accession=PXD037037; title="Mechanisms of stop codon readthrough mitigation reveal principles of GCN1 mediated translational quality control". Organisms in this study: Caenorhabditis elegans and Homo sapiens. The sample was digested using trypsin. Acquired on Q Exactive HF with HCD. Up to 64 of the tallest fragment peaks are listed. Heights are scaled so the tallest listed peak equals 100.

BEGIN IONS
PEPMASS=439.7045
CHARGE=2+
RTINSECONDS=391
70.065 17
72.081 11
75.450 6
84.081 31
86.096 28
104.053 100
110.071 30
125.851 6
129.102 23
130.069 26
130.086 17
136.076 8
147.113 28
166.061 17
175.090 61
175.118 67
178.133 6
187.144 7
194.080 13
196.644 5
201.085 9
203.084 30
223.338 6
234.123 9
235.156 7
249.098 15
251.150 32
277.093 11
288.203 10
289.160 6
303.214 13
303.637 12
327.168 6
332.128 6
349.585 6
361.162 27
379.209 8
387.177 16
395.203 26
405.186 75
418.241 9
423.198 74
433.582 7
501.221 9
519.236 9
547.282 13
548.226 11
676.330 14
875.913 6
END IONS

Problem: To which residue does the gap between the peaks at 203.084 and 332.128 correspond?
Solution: A gap of 129.044 fits glutamate (E), residue mass 129.043.

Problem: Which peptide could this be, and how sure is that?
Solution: MAEEDRK
Conf.: almost certain, 99%

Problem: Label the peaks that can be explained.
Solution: 104.053 is immonium M, 175.090 is a2, 84.081 is immonium K-NH3, 203.084 is b2, 147.113 is y1, 129.102 is y1-H2O, 130.086 is y1-NH3, 676.330 is y5, 547.282 is y4, 303.214 is y2, 418.241 is y3, 332.128 is b3

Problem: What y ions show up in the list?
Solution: y1, y2, y3, y4 and y5.